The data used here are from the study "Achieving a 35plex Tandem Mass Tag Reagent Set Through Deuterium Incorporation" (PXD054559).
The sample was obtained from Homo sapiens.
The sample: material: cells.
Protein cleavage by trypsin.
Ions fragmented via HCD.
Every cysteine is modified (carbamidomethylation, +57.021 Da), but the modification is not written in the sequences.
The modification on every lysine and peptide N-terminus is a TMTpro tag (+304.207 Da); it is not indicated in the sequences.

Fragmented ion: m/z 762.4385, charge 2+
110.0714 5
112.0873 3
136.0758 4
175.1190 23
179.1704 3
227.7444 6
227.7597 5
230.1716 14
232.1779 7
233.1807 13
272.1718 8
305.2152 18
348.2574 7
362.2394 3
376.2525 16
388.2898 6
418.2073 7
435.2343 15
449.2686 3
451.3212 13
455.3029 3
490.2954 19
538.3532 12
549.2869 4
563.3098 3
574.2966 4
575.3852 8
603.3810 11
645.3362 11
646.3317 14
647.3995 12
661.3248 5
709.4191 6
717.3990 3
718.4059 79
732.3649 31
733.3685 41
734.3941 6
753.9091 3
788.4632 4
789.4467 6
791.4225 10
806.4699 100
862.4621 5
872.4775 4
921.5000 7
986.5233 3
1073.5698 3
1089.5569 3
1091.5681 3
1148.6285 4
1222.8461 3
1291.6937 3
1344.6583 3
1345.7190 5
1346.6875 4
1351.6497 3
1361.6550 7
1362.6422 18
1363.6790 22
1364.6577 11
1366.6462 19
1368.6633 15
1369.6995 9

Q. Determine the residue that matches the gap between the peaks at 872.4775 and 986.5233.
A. gap=114.0458; residue=asparagine (N); residue mass=114.0429

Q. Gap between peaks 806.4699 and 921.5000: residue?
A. The match is aspartate (D): gap 115.0301, residue mass 115.0269.

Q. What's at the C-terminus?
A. Lysine, i.e. K.

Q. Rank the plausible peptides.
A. ANLDPGNSK
Estimated probability: 0.99
Next best: n/a

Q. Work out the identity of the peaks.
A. y5 806.4699 | b4 718.4059 | b2 490.2954 | cleaved tag 305.2152 | b1 376.2525 | y1 451.3212 | y2 538.3532 | b3 603.3810 | a3 575.3852 | y6 921.5000 | a1 348.2574 | y5-NH3 789.4467 | y4 709.4191 | b6 872.4775 | y5-H2O 788.4632 | y8 1148.6285 | b7 986.5233

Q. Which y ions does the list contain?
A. y1, y2, y4, y5, y6 and y8.